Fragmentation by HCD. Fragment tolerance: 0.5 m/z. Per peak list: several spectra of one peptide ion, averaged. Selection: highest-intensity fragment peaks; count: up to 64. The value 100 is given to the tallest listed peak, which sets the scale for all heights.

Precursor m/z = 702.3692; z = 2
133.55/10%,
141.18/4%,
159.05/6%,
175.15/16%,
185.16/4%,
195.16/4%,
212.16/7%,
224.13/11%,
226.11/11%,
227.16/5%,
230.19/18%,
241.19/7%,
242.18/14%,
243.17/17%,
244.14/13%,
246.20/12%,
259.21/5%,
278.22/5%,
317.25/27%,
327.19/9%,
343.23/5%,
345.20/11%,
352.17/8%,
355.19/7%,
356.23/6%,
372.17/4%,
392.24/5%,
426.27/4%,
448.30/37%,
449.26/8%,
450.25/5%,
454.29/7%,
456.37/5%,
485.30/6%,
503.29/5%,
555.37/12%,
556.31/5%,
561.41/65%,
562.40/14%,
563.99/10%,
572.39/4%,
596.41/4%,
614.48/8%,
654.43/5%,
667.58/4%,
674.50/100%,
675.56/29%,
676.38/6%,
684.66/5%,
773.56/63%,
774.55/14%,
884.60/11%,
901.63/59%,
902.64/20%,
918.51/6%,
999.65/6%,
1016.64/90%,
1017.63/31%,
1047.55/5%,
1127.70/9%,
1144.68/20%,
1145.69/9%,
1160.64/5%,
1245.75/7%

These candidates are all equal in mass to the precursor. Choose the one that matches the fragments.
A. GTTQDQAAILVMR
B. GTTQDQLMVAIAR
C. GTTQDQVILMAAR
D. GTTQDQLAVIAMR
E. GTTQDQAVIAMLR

C

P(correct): 99%
Fragment matches: 175.15 y1; 246.20 y2; 317.25 y3; 448.30 y4; 561.41 y5; 674.50 y6; 773.56 y7; 901.63 y8; 1016.64 y9; 1144.68 y10; 1245.75 y11; 159.05 b2; 503.29 b5; 884.60 y8-NH3; 999.65 y9-NH3; 1127.70 y10-NH3; 563.99 y10-H2O^2; 141.18 b2-H2O; 242.18 b3-H2O; 243.17 b3-NH3; 485.30 b5-H2O; 449.26 y4 13C; 562.40 y5 13C; 675.56 y6 13C; 774.55 y7 13C; 902.64 y8 13C; 1017.63 y9 13C; 1145.69 y10 13C